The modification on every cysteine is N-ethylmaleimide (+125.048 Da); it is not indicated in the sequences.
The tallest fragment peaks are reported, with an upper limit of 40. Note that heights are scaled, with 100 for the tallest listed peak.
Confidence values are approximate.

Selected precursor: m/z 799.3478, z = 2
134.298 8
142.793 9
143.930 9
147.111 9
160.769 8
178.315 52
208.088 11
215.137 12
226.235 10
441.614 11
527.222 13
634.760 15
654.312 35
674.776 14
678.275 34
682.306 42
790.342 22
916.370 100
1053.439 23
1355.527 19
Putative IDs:
1) LESSQHPSENNCK 90%
PTMs: only the fixed ones; Mass error: -1.7 ppm; Matched intensity: 67%; Backbone bonds with an ion: 5 of 12; Precursor neutral mass: 1596.681 Da; Specificity: one end was not made by the enzyme; Order taken from the database: L1-E2, S4-Q5, P7-C12
Annotation: y1 147.11, a2 215.14, y8^2 527.22, y10^2 634.76, a6 654.31, y11^2 678.28, b6 682.31, prec-18^2 790.34, y7 916.37, y8 1053.44

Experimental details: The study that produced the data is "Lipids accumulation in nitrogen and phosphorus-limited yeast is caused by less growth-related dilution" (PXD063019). Species in the dataset: Yarrowia lipolytica and Rhodotorula toruloides. Conditions of this sample: strain: IFO0880; material: cells; method: label-free data-dependent acquisition, Orbitrap Fusion Lumos. Peptides were generated by digestion with trypsin. Precursors were fragmented using HCD.